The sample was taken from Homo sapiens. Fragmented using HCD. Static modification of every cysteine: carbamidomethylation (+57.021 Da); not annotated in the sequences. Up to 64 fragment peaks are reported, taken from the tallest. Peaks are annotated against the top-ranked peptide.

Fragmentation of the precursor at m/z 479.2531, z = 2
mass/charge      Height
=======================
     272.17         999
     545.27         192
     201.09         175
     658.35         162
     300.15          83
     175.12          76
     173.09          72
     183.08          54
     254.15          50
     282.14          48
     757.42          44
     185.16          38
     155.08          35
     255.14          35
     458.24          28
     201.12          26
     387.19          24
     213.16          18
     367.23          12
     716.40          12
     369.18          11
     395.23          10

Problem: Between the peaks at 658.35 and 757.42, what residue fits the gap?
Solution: The spacing comes out at 99.07. That corresponds to valine (V), residue mass 99.07.

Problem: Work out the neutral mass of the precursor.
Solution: (m/z − 1.00728) × 2 = 956.492 Da.

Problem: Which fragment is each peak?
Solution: y1+ = 175.12, y2+ = 272.17, y4+ = 458.24, y5+ = 545.27, y6+ = 658.35, y7+ = 757.42, b2+ = 201.09, b3+ = 300.15, y2-NH3+ = 255.14, b2-H2O+ = 183.08, b3-H2O+ = 282.14, b4-H2O+ = 395.23, a2+ = 173.09, VL-CO internal = 185.16, LS internal = 201.12, VL internal = 213.16, LSAD internal = 387.19

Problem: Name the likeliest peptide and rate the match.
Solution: {"EAVLSADPR": "firm"}

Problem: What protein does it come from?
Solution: tRNA (adenine(37)-N6)-methyltransferase (TRMO, Q9BU70), residues 376 to 384.